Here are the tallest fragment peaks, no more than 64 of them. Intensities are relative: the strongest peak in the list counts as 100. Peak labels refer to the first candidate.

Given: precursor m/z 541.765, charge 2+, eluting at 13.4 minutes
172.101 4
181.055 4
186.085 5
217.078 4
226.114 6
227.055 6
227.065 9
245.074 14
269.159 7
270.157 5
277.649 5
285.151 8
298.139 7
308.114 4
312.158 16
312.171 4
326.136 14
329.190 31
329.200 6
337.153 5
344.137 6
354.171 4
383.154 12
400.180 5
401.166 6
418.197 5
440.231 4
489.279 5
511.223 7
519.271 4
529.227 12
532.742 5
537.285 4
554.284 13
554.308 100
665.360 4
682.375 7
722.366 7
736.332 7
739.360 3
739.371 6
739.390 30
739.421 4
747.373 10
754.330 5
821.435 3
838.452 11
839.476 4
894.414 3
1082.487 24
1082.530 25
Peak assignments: 329.190 (y3); 554.308 (y5); 682.375 (y6); 739.390 (y7); 838.452 (y8); 245.074 (b2); 401.166 (b4); 529.227 (b5); 754.330 (b7); 312.171 (y3-NH3); 440.231 (y4-NH3); 537.285 (y5-NH3); 722.366 (y7-NH3); 821.435 (y8-NH3); 227.065 (b2-H2O); 326.136 (b3-H2O); 383.154 (b4-H2O); 511.223 (b5-H2O); 736.332 (b7-H2O); 217.078 (a2); 186.085 (GQ internal); 400.180 (DVGQ internal)
Best hit: EDVGQPQPGR (prob. 99%)
PTMs: none
Chemical formula: C44H71N15O17
Matched intensity: 60%
Bonds covered: 5 of 9
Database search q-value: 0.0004
Protein: Transgelin-2 (Tagln2, Q9WVA4)
Measured neutral mass: 1081.515 Da

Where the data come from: Taxonomy: Mus musculus. The study profiles the extracellular matrix proteome of mouse molar periodontal ligament and how it changes under mechanical loading. Orthodontic tooth movement was induced with a coil spring for 14 days, the contralateral molar served as control, and the mesial (compression) and distal (tension) sides of the ligament were laser-microdissected and analysed separately. Sample details: strain: C57BL/6J; material: periodontal ligament, distal side (tension); treatment: none (contralateral control molar); time: 14 days. Protease used: trypsin. These spectra were measured on TripleTOF 5600.